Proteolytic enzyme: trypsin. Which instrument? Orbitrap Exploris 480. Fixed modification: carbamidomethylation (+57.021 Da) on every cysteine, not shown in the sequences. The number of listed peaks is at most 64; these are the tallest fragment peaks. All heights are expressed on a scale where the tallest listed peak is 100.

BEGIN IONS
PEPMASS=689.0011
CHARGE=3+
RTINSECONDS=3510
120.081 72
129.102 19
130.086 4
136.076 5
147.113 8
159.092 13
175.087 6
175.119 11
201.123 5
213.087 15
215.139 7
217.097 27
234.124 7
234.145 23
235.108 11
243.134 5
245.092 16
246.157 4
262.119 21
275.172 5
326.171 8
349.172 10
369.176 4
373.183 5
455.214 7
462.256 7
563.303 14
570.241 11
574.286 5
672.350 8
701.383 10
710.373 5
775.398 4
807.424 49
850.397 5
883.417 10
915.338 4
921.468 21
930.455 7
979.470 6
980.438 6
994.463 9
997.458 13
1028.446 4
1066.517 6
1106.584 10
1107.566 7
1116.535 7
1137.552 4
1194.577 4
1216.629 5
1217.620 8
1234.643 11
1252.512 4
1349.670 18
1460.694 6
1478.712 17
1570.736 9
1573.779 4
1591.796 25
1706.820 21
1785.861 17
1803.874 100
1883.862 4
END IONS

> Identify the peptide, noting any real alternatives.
{"FNPDLEDQGKNPFTLDSK": "99%"}

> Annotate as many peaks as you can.
120.081 [Imm-F], 129.102 [y1-H2O], 130.086 [y1-NH3], 147.113 [y1], 213.087 [PD internal], 215.139 [TL internal], 234.124 [a2], 234.145 [y2], 243.134 [LE internal], 245.092 [b2-NH3], 262.119 [b2], 326.171 [PDL internal], 349.172 [y3], 455.214 [PDLE internal], 462.256 [y4], 563.303 [y5], 570.241 [PDLED internal], 574.286 [PFTLD internal], 710.373 [y6], 807.424 [y7], 850.397 [b15-NH3²⁺], 921.468 [y8], 1106.584 [y10], 1216.629 [y11-H2O], 1217.620 [y11-NH3], 1234.643 [y11], 1349.670 [y12], 1460.694 [y13-H2O], 1478.712 [y13], 1573.779 [y14-H2O], 1591.796 [y14], 1706.820 [y15], 1785.861 [y16-H2O], 1803.874 [y16]

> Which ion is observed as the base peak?
Peak at m/z 1803.874, assigned y16: the last 16 residues (PDLEDQGKNPFTLDSK), charge 1+.

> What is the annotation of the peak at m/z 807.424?
m/z 807.424 = y7; the last 7 residues (PFTLDSK), charge 1+.

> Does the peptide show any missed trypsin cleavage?
Count: 1. Location: after K10.

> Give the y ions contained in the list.
y1, y2, y3, y4, y5, y6, y7, y8, y10, y11, y12, y13, y14, y15 and y16.